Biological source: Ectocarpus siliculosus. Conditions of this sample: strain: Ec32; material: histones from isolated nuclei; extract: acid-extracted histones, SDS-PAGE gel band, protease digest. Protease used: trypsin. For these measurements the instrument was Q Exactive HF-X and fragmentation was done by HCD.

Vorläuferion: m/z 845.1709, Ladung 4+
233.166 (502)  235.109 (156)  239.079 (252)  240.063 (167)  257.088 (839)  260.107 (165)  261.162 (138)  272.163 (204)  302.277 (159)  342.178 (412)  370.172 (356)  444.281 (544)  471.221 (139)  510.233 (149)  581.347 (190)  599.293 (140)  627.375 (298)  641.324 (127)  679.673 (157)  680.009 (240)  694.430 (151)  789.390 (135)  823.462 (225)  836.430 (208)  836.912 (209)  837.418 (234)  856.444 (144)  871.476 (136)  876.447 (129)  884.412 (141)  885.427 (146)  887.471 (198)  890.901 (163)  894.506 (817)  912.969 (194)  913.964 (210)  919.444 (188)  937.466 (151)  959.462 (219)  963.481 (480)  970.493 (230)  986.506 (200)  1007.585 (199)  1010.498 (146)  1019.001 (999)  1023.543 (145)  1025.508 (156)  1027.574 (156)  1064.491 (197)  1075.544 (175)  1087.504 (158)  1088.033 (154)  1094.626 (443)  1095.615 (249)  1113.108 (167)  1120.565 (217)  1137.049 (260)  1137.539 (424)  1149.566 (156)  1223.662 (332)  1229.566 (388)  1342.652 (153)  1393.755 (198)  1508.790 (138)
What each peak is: y4 444.281 | y5 +H 581.347 | y6 +I 694.430 | y7 +E 823.462 | y8 +A 894.506 | y9 +I 1007.585 | y10 +S 1094.626 | y11 +E 1223.662 | y13 +GL 1393.755 | y14 +D 1508.790 | y15++ +Y 836.430 | y17++ +TT 937.466 | b2 +(+27.99)-NN 257.088 | b3 +I 370.172 | b4 +T 471.221 | b6 +GL 641.324 | b2-H2O 239.079 | b2-NH3 240.063 | b5-H2O 510.233 | b8-H2O 837.418 | a3 342.178
First choice: (+27.99)-NNITGLVDYM(+15.99)KNPTTYDGLESIAEIHPSIK, probability 0.85
Theoretical neutral mass: 3376.6497 Da
Share of listed intensity explained: 40%
Backbone bonds with an ion: 16 of 29
Protein match: Photosystem II extrinsic protein V (psbV, D1J771)
Organism: Ectocarpus siliculosus